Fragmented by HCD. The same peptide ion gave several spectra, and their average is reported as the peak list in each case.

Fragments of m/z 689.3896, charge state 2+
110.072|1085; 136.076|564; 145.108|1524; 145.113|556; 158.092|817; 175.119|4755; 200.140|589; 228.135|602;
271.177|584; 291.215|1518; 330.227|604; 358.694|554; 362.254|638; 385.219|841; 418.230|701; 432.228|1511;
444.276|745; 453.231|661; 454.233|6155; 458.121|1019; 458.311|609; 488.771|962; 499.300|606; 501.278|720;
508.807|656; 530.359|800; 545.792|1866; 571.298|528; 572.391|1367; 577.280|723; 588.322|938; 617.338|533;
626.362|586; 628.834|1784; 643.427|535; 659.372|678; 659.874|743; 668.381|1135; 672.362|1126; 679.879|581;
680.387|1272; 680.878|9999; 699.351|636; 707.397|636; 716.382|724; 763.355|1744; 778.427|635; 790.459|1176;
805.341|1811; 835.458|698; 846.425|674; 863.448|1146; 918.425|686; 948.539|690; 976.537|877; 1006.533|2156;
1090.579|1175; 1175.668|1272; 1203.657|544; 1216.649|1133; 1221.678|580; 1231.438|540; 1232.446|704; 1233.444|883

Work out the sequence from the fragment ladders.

The precursor at m/z 689.3896 with charge 2+ has a neutral mass of 1376.765 Da.

y ions read from the C-terminal end; the starting point is water plus a proton (19.018):
y1 175.119: +156.101 = R
y 790.459: +615.340 = a stretch that the mass alone does not identify
y 1006.533: +216.074 = a gap, perhaps C + L/I, or D + T, or E + S
End of the y ladder to MH+: 371.24 = a gap, perhaps A + R, or L/I + N, or Q + V, after taking off the terminal +144.10

b series (read from the N-terminus; start 1.007, a proton):
b 588.322: +587.315 = a stretch that the mass alone does not identify
b 716.382: +128.060 = Q
b 863.448: +147.066 = F
b 976.537: +113.089 = L/I
b 1090.579: +114.042 = N
b 1203.657: +113.078 = L/I
Last b ion to MH+ minus water: 156.10 = R

These steps get as far as [371.24 Da][216.074 Da]QFLNLR, leaving the gaps open. Read L as L or I.

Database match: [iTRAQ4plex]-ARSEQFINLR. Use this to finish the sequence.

371.24: [iTRAQ4plex]-AR, 371.240 by calculation
216.074: SE, 216.075 by calculation
Calculated mass 1376.765 Da; observed 1376.765 Da.

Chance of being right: 99%
Interpreted peaks:
y1+ 175.12
y6+ 790.46
y8+ 1006.53
b4+ 588.32
b5+ 716.38
b5++ 358.69
b6+ 863.45
b6++ 432.23
b7+ 976.54
b7++ 488.77
b8+ 1090.58
b8++ 545.79
b9+ 1203.66
y1-NH3+ 158.09
y2-NH3+ 271.18
y3-NH3+ 385.22
b4-NH3+ 571.30
b5-NH3+ 699.35
b6-NH3+ 846.43
a6+ 835.46
a7+ 948.54
a9+ 1175.67
p-H2O++ 680.39
p-NH3++ 680.88
IN-CO internal 200.14
IN internal 228.14
whole tag 145.11